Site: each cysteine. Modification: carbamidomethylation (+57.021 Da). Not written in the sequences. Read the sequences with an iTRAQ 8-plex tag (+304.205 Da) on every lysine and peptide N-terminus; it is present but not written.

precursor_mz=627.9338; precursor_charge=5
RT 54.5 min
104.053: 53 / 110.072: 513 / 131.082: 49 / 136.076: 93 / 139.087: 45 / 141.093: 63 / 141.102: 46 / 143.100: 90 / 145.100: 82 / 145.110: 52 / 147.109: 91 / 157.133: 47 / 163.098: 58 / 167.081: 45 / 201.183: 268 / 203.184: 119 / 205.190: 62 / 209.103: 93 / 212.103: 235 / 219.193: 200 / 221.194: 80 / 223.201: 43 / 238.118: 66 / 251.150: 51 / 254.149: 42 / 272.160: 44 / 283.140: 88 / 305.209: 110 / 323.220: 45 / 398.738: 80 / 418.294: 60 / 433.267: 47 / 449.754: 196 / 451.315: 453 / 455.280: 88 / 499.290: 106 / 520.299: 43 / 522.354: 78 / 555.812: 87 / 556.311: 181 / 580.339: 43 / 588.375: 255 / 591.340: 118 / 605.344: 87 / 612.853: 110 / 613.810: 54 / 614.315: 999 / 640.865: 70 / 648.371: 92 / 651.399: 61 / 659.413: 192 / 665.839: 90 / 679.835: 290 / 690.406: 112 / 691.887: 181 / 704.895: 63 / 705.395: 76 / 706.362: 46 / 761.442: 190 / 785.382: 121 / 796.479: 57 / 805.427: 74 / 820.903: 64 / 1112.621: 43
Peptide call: TNAVAHVDDMPNALSALSDLHAHK (firm)
Calculated monoisotopic mass: 3134.6392 Da
Precursor mass error: -2.1 ppm
Intensity explained: 66%
Backbone bonds with an ion: 19 of 23
Protein: Hemoglobin subunit alpha (HBA1, P69905)
Location: 68-91
Observed mass: 3134.633 Da
Peptide ends: one end was not made by the enzyme
Order not shown by the fragments: T1-N2, P11-N12, S18-D19
Ions assigned: 451.315 = y1+; 588.375 = y2+; 659.413 = y3+; 398.738 = y4++; 455.280 = y5++; 556.311 = y7++; 612.853 = y8++; 648.371 = y9++; 691.887 = y10++; 520.299 = b2+; 591.340 = b3+; 690.406 = b4+; 761.442 = b5+; 449.754 = b6++; 499.290 = b7++; 614.315 = b9++; 679.835 = b10++; 785.382 = b12++; 820.903 = b13++; 209.103 = int. AH; 212.103 = int. PN; 251.150 = int. LH; 254.149 = int. ALS-H2O; 272.160 = int. ALS; 283.140 = int. PNA; 104.053 = imm. M; 110.072 = imm. H; 305.209 = whole tag

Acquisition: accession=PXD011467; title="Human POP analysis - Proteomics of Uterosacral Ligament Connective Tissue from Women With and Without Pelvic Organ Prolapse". Sample source (organism): Homo sapiens. The sample: material: uterosacral ligament connective tissue. Proteins were digested with trypsin. Note that the instrument was Q Exactive.